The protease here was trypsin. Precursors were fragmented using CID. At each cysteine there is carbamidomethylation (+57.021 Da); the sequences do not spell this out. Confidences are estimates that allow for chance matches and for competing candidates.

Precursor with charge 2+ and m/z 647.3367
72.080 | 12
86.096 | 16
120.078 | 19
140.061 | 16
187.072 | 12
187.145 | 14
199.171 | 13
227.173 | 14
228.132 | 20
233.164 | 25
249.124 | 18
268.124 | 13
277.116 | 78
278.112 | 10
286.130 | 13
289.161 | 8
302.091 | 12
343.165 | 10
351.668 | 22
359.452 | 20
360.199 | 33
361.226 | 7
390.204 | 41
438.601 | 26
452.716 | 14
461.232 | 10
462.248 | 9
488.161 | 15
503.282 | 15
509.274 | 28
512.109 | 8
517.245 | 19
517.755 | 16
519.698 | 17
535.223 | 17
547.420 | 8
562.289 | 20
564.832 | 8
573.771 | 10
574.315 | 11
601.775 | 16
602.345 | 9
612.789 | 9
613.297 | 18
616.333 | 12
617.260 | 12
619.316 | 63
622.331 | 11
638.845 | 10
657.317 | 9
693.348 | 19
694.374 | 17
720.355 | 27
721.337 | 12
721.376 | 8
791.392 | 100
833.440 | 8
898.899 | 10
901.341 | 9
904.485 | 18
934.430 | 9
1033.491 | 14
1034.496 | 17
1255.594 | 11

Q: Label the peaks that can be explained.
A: {"360.199": "y3 +GQR", "562.289": "y5 +TT", "619.316": "y6 +G", "720.355": "y7 +T", "791.392": "y8 +A", "904.485": "y9 +I", "509.274": "y10^2 +L", "277.116": "b2 +FE", "390.204": "b3 +L", "503.282": "b4 +I", "574.315": "b5 +A", "833.440": "b8 +TGT", "343.165": "y3-NH3", "249.124": "a2", "227.173": "int LI", "86.096": "imm. L/I", "120.078": "imm. F"}

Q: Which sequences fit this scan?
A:
1. FELIATGTTGQR	fairly high, 90%

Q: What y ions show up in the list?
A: y3, y5, y6, y7, y8, y9 and y10.

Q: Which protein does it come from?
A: Methylglyoxal synthase (mgsA, I3R2W1), residues 29 to 40.

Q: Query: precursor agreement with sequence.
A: m/z calculated: 647.3435. Resulting error: -10.5 ppm.

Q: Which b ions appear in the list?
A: b2, b3, b4, b5 and b8.